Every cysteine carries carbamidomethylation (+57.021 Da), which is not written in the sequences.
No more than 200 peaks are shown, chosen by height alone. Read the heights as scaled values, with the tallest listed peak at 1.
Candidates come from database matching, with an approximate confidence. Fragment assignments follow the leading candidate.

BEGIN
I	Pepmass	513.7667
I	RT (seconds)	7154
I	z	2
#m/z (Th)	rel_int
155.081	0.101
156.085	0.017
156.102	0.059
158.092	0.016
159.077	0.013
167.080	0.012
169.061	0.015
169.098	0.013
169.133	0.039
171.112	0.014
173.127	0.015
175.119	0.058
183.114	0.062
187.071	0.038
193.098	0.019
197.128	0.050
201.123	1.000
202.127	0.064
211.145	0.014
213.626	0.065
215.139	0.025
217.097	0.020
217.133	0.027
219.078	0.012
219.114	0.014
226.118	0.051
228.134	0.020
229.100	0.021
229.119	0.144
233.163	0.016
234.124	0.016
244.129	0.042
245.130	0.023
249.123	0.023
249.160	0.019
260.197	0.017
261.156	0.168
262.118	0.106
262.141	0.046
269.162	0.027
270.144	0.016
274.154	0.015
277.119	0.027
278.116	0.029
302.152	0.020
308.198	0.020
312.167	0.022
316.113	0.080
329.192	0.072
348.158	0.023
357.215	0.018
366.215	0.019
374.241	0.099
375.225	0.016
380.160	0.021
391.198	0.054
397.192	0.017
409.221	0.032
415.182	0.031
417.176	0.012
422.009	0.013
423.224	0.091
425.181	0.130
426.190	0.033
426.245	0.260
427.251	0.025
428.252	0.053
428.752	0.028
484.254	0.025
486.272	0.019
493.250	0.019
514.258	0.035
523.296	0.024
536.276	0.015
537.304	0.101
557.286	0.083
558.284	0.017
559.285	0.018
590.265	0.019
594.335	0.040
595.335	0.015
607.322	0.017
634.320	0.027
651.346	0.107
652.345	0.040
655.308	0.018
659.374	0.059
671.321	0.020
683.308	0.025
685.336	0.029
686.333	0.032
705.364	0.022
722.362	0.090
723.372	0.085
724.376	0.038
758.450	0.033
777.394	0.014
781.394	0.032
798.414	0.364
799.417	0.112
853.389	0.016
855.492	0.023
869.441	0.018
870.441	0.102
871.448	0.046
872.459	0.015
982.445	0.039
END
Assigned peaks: 201.123: a2, 798.414: y6, 261.156: y2, 229.119: b2, 425.181: int. FNY, 799.417: y6 isotope, 651.346: y5, 262.118: int. FN, 537.304: y4, 374.241: y3, 202.127: a2 isotope, 391.198: y6-NH3²⁺, 244.129: y2-NH3, 652.345: y5 isotope, 781.394: y6-NH3, 278.116: int. NY, 634.320: y5-NH3, 228.134: int. LN, 357.215: y3-NH3, 234.124: int. FN-CO
Leading candidate: DIFNYLNK 0.99
Formula: C48H71N11O14 | Calculated mass: 1025.5182 Da | Precursor error: +0.6 ppm | Explained intensity: 47% | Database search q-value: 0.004 | Source protein: Uncharacterized protein aq_1850 (aq_1850, O67702) | Position in protein: 156-163 | Cleavage: one end was not made by the enzyme

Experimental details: This sample is of Aquifex aeolicus origin. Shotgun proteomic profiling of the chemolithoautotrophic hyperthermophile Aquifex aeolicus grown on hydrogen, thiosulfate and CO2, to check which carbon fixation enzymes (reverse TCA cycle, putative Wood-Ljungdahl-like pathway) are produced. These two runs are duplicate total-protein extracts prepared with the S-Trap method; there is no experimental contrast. Sample details: strain: VF5; material: cells; medium: SME mineral medium with thiosulfate under H2/CO2; time: late exponential phase; extract: total protein extract (5% SDS), S-Trap digestion. The peptides come from proteins digested with trypsin. Recorded with HCD fragmentation (instrument: Q Exactive).